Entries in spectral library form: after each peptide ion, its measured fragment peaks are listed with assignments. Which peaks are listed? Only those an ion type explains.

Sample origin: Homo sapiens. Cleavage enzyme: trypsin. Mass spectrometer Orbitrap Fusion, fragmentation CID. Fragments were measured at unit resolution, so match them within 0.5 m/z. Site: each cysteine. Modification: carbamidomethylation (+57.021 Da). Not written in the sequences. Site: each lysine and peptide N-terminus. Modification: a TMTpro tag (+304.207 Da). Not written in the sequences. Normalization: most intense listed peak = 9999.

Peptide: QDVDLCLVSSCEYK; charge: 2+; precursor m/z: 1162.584
(451.24 1515)(y1)  (548.26 2712)(b2)  (614.39 1363)(y2)  (762.45 6567)(b4)  (875.58 3015)(b5)  (990.50 2822)(y5)
(1035.67 3193)(b6)  (1077.54 9999)(y6)  (1078.70 2688)(y6+i)  (1148.59 3942)(b7)  (1176.57 2529)(y7)  (1247.66 7397)(b8)
(1248.75 2348)(b8+i)  (1334.73 1832)(b9)  (1449.92 3686)(y9)  (1562.77 6572)(y10)  (1677.85 1697)(y11)  (1710.87 1493)(b12)
(1776.93 2448)(y12)  (1873.93 1609)(b13 or y13-H2O)  (1892.06 1617)(y13)
Chance of being right: 99%

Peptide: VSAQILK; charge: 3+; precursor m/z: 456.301
(282.77 954)(y2^2)  (339.38 783)(y3^2)  (345.83 1282)(b4^2)  (402.32 9999)(b5^2)  (404.22 228)(b1)  (451.32 4946)(y1)
(452.33 263)(y1+i)  (564.40 2751)(y2)  (565.39 716)(y2+i)  (677.49 274)(y3)  (690.43 2842)(b4)  (691.37 869)(b4+i)
(803.48 1251)(b5)  (804.46 462)(b5+i)
Chance of being right: 98%

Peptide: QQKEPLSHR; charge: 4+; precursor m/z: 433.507
(305.29 8793)(y5^2)  (399.21 1896)(y3)  (405.32 1379)(a1)  (497.43 8173)(b3^2)  (512.22 635)(y4)  (544.43 701)(b2-NH3)
(561.82 9887)(b4^2)  (586.17 1653)(y7^2)  (609.39 9999)(y5)  (610.34 3945)(y5+i)  (738.44 855)(y6)
Chance of being right: 95%

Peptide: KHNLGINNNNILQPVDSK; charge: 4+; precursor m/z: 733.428
(425.22 1442)(y5^2)  (451.26 318)(y1)  (489.38 327)(y6^2)  (538.37 575)(y2)  (539.47 222)(y2+i)  (614.53 1526)(b11^3)
(652.27 1295)(b12^3)  (653.40 855)(y3)  (654.31 223)(y3+i)  (695.01 9999)(b13^3)  (760.39 912)(b15^3)  (849.52 2319)(y5)
(850.49 888)(y5+i)  (921.23 657)(b11^2)  (977.76 1593)(b12^2)  (1041.80 3405)(b13^2)
Chance of being right: 99%

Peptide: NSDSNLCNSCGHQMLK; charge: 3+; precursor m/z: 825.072
(451.36 5088)(y1)  (481.03 936)(y5^2)  (564.43 4967)(y2)  (565.55 1148)(y2+i)  (621.45 4830)(b3)  (690.08 1245)(y9^2)
(695.51 7222)(y3)  (696.55 1804)(y3+i)  (769.90 1529)(y10^2)  (805.51 2612)(y4-H2O or b5-NH3)  (819.35 1448)(prec-H2O^3)  (890.13 9999)(b13^2)
(927.22 6300)(y13^2)  (935.61 2077)(b6)  (955.69 7089)(b14^2)  (1012.18 5949)(b15^2)  (1017.66 1186)(y6)  (1095.54 1785)(b7)
(1209.67 1233)(b8)  (1296.68 903)(b9)  (1513.64 1199)(b11)
Chance of being right: 99%

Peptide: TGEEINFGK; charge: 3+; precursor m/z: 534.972
(328.32 1559)(y3^2)  (361.17 243)(b4^2)  (385.36 2145)(y4^2)  (417.69 2661)(b5^2)  (441.79 249)(y5^2)  (451.32 2115)(y1)
(452.35 482)(y1+i)  (474.89 3047)(b6^2)  (508.39 7846)(y2)  (509.31 1531)(y2+i)  (529.14 1393)(prec-H2O^3)  (548.51 9999)(b7^2)
(576.93 1223)(b8^2)  (592.31 257)(b3)  (655.42 1621)(y3)  (656.44 539)(y3+i)  (721.36 2040)(b4)  (722.43 536)(b4+i)
(752.44 408)(y4-NH3)  (753.34 221)(y4-NH3+i)  (769.54 582)(y4)  (770.42 112)(y4+i)  (834.51 1437)(b5)  (835.58 628)(b5+i)
(948.52 1361)(b6)  (949.57 549)(b6+i)
Chance of being right: 99%